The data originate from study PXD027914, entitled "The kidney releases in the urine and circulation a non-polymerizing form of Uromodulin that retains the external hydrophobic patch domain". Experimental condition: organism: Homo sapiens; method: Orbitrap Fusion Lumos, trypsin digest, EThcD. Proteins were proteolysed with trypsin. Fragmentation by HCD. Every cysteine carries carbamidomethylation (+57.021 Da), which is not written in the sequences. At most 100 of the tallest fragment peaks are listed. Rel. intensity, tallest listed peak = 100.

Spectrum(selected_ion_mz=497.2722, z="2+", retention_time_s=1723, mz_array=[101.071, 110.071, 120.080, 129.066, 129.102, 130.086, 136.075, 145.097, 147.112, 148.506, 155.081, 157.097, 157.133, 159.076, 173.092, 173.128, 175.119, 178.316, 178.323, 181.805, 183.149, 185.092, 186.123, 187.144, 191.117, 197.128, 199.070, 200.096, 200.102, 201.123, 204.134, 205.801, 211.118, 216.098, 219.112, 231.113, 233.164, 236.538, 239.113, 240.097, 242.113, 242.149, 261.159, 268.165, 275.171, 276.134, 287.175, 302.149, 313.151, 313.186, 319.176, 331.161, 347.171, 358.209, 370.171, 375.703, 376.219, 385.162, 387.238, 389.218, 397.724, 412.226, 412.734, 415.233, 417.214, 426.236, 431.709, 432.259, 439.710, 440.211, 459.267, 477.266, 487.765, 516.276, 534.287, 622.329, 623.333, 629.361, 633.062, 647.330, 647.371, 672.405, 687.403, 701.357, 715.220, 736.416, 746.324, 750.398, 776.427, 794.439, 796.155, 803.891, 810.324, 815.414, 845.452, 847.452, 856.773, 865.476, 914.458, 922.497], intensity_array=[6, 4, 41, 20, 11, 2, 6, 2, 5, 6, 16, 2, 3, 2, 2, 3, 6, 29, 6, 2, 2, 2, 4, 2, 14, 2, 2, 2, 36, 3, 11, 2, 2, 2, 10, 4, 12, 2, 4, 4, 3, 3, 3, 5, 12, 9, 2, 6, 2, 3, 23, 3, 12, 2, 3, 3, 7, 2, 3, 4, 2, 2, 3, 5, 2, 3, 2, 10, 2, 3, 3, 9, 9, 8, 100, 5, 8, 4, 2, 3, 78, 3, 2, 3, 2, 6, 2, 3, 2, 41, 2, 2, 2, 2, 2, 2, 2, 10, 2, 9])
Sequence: AGAFLGTTAGK - 0.99
Modified residues: none
Molecular formula: C44H72N12O14
Precursor mass error: +0.8 ppm
Intensity explained: 70%
Backbone bonds with an ion: 10 of 10
Measured neutral mass: 992.530 Da
Explained peaks: y1 +K = 147.112, y2 +G = 204.134, y3 +A = 275.171, y4 +T = 376.219, y5 +T = 477.266, y6 +G = 534.287, y7 +L = 647.371, y8 +F = 794.439, y8++ = 397.724, y9 +A = 865.476, y10 +G = 922.497, b2 +AG = 129.066, b3 +A = 200.102, b4 +F = 347.171, y1-H2O = 129.102, y1-NH3 = 130.086, y2-H2O = 186.123, y4-H2O = 358.209, y6-H2O = 516.276, y7-H2O = 629.361, y8-H2O = 776.427, b8-H2O = 701.357, a2 = 101.071, a4 = 319.176, int(TA-CO) = 145.097, int(TA-H2O) = 155.081, int(GT) = 159.076, int(TA) = 173.092, int(AF-CO) = 191.117, int(AF) = 219.112, int(FL-CO) = 233.164, int(FL) = 261.159, int(GAF) = 276.134, int(GTTA) = 331.161, int(GAFL) = 389.218, imm(F) = 120.080